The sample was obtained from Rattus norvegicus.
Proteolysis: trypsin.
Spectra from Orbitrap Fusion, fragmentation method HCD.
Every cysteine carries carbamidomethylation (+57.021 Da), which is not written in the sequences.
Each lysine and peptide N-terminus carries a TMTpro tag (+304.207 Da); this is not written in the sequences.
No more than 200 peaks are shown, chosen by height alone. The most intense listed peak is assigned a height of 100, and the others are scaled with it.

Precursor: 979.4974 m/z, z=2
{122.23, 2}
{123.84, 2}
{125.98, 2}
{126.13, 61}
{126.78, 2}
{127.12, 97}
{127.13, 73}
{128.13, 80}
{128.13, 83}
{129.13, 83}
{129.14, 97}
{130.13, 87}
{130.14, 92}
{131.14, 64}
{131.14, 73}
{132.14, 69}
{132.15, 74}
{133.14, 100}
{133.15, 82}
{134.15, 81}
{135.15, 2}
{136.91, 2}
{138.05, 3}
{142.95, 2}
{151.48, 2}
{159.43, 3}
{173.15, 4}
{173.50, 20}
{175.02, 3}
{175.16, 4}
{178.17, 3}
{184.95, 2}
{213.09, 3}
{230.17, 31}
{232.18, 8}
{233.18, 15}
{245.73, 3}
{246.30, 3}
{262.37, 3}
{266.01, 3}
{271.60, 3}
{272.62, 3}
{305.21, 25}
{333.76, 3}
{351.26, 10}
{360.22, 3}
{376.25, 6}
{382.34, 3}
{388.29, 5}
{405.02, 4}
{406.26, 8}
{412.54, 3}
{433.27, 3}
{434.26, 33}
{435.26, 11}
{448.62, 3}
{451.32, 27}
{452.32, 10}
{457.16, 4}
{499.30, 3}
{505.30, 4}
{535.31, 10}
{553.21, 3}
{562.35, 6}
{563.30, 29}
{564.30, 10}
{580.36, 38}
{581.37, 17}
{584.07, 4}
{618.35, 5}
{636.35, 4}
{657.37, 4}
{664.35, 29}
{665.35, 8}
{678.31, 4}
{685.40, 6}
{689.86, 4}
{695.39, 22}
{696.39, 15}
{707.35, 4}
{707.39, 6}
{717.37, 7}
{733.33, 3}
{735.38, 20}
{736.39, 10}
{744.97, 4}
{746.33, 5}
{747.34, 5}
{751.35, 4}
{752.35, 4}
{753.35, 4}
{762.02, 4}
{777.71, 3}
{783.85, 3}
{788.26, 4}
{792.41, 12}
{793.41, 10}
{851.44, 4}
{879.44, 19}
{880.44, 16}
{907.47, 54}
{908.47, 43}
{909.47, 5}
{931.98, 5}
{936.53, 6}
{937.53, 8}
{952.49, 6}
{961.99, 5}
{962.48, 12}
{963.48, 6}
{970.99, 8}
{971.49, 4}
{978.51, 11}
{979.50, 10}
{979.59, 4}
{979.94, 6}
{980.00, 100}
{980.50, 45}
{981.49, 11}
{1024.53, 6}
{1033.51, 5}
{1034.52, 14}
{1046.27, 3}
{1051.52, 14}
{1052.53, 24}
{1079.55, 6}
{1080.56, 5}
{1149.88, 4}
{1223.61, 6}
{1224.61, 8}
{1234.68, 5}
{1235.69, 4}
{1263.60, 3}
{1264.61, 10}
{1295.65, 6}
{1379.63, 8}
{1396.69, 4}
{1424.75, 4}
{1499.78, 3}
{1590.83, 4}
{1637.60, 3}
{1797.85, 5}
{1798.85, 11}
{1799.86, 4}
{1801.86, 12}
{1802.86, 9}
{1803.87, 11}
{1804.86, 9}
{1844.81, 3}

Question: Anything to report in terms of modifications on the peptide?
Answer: None to report.

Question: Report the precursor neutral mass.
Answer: From (m/z − 1.00728) × 2 we get 1956.980 Da.

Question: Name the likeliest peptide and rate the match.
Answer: EETAGSTAPDDEK (prob. 0.99)

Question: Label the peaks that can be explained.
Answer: 126.13 (reporter), 127.12 (reporter), 127.13 (reporter), 128.13 (reporter), 128.13 (reporter), 129.13 (reporter), 129.14 (reporter), 130.13 (reporter), 130.14 (reporter), 131.14 (reporter), 131.14 (reporter), 132.14 (reporter), 132.15 (reporter), 133.14 (reporter), 133.15 (reporter), 134.15 (reporter), 135.15 (reporter), 213.09 (internal PD), 305.21 (tag ion), 406.26 (a1), 434.26 (b1), 435.26 (b1 iso1), 451.32 (y1), 452.32 (y1 iso1), 457.16 (internal PDDE), 535.31 (a2), 562.35 (y2-H2O), 563.30 (b2), 564.30 (b2 iso1), 580.36 (y2), 581.37 (y2 iso1), 636.35 (a3), 664.35 (b3), 665.35 (b3 iso1), 695.39 (y3), 696.39 (y3 iso1), 707.39 (a4), 717.37 (b4-H2O), 735.38 (b4), 736.39 (b4 iso1), 792.41 (b5), 793.41 (b5 iso1), 851.44 (a6), 879.44 (b6), 880.44 (b6 iso1), 907.47 (y5), 908.47 (y5 iso1), 909.47 (y5 iso2), 962.48 (b7-H2O), 963.48 (b7-H2O iso1), 970.99 (parent-NH3^2), 971.49 (parent-NH3^2 iso1), 1033.51 (b8-H2O), 1051.52 (b8), 1079.55 (y7), 1080.56 (y7 iso1), 1223.61 (y9), 1224.61 (y9 iso1), 1263.60 (b10)

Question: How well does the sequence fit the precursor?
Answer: The deviation from the calculated m/z of 979.4959 is +1.5 ppm.

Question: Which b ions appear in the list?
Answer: b1, b2, b3, b4, b5, b6, b8 and b10.

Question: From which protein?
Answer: Biorientation of chromosomes in cell division 1-like 1 (Bod1l1, M0RC54), residues 164 to 176 (not unique: other genes encoding it, 1).